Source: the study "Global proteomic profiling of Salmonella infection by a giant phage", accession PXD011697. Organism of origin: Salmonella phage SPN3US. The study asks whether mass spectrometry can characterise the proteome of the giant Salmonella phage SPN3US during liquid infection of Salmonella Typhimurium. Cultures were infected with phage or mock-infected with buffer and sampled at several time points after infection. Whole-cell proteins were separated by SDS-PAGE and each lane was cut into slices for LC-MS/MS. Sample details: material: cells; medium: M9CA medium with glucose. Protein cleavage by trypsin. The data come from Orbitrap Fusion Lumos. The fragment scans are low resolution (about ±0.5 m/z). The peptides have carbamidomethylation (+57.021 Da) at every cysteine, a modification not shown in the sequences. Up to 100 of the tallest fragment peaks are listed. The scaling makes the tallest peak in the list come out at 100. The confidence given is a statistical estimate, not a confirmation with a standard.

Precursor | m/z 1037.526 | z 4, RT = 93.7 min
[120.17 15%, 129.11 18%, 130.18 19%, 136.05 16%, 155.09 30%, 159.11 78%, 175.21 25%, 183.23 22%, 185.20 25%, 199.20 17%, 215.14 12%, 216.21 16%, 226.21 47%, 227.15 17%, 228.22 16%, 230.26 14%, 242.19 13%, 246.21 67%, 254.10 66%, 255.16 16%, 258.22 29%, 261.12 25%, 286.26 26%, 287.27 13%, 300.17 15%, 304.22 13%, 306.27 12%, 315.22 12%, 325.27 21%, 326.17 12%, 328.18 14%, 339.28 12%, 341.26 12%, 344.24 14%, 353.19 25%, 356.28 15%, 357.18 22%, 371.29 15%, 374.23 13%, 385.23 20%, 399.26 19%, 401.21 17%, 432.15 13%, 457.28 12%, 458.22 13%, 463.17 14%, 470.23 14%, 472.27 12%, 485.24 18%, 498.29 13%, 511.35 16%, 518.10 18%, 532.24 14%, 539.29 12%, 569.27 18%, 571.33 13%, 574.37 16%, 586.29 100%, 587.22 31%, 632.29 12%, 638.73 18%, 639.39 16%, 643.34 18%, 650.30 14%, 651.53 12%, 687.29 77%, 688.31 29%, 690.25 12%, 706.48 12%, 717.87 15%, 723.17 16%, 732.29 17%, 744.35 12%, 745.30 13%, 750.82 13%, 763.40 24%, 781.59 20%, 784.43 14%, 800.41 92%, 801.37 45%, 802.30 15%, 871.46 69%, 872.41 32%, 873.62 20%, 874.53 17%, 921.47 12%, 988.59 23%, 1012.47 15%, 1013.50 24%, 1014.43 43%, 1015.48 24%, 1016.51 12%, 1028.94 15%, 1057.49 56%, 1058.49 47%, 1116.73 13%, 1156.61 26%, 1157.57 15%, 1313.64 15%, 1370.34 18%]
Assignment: SQTSTAAHHLLEWVNATQPQHESALPGVVWAITPQDAR, very likely, 90%
Modified residues: none
Molecular formula: C183H280N54O57
Monoisotopic mass: 4146.0671 Da
Matched intensity: 40%
Fragment annotation:
159.11	W immonium
175.21	y(1)
246.21	y(2)
344.24	y(6)++ or y(3)-NH3
569.27	y(5)-NH3
574.37	b(11)++
586.29	y(5)
587.22	y(5) isotope
687.29	y(6)
688.31	y(6) isotope
781.59	b(14)++
784.43	b(8)
800.41	y(7)
801.37	y(7) isotope
871.46	y(8)
872.41	y(8) isotope
921.47	b(9)
988.59	b(18)++
1057.49	y(9)
1058.49	y(9) isotope
1156.61	y(10)
1157.57	y(10) isotope